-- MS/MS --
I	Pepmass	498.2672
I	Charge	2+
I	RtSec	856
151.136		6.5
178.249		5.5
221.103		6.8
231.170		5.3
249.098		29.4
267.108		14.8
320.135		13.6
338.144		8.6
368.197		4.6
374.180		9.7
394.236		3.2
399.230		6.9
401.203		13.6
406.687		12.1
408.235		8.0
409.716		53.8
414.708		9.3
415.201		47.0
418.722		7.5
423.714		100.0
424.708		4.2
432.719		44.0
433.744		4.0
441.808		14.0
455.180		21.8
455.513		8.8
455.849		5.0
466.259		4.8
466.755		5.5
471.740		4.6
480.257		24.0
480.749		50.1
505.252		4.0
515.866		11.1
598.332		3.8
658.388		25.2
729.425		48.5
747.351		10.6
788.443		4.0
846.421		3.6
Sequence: EHAGKNQVL - 99%
Modifications: none; Calculated mass: 994.5196 Da; Matched intensity: 48%; Bond coverage: 5 of 8; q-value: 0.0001; Protein match: U5 small nuclear ribonucleoprotein 200 kDa helicase (SNRNP200, O75643); Order not shown by the fragments: G4-Q7
Ions assigned:
  231.170 y2
  249.098 b2-H2O
  267.108 b2
  320.135 b3-H2O
  338.144 b3
  374.180 b7-H2O^2+
  423.714 b8-H2O^2+
  432.719 b8^2+
  433.744 y8^2+
  505.252 b5-H2O
  658.388 y6
  729.425 y7
  747.351 b7-H2O
  846.421 b8-H2O

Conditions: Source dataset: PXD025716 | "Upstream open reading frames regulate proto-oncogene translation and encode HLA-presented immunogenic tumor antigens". The sample derives from Homo sapiens. Conditions of this sample: material: CD34-enriched hematopoietic progenitor cells from mobilized blood; clinical group: benign (no hematological malignancy); extract: HLA class I peptides (W6/32 immunoaffinity); method: nano-LC-MS/MS, Orbitrap Fusion Lumos, CID, positive. Which protease was used? None; the peptides were measured undigested. Precursors were fragmented using CID.